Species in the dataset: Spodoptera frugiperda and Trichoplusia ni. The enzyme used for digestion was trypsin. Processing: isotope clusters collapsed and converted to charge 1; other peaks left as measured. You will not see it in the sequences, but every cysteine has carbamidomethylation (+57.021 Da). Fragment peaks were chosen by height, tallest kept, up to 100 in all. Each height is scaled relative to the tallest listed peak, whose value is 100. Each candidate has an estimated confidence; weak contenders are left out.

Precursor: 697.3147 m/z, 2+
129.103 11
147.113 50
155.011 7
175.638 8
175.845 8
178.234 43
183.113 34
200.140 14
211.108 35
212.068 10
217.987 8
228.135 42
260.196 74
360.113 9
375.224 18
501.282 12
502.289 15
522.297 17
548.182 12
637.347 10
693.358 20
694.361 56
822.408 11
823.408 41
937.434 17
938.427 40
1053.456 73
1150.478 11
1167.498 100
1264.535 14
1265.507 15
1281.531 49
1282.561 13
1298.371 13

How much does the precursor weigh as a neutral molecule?
Evaluating 2 × (m/z − 1.00728) gives 1392.615 Da.

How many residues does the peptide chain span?
12 amino acid residues.

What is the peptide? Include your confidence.
* INNDDEGNFDLK - 0.99

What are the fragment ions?
129.103 (y1-H2O); 147.113 (y1); 200.140 (a2); 211.108 (b2-NH3); 228.135 (b2); 260.196 (y2); 375.224 (y3); 522.297 (y4); 693.358 (y6); 822.408 (y7); 937.434 (y8)

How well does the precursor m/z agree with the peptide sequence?
-0.6 ppm, based on a calculated m/z of 697.3151.

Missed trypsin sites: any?
No, none.

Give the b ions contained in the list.
b2.